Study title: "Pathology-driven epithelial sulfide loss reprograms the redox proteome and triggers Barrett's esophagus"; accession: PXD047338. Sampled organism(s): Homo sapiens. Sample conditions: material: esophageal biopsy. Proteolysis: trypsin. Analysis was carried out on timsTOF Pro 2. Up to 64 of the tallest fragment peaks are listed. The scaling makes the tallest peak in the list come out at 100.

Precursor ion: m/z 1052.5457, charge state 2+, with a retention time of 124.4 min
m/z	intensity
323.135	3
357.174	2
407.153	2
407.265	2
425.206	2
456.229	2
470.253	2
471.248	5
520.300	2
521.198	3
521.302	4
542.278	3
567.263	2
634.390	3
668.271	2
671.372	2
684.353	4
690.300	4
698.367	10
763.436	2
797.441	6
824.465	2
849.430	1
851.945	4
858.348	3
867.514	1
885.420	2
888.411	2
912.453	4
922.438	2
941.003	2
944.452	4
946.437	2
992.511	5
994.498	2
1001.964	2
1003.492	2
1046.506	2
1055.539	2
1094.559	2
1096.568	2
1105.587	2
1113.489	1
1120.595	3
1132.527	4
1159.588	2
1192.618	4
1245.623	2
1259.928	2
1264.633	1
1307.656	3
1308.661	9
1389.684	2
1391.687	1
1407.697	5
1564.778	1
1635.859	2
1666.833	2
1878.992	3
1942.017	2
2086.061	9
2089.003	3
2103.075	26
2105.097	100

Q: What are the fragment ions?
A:
407.265 y3
521.302 y4
634.390 y5
763.436 y6
992.511 y8
1105.587 y9
1192.618 y10
1307.656 y11
471.248 b4
542.278 b5
698.367 b6
797.441 b7
912.453 b8
849.430 b15++
1389.684 y12-NH3
994.498 y17-NH3++
1094.559 b10-H2O

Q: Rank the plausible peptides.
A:
1. VELEAK[+27.9949]VDSLNDEINFLK, 0.90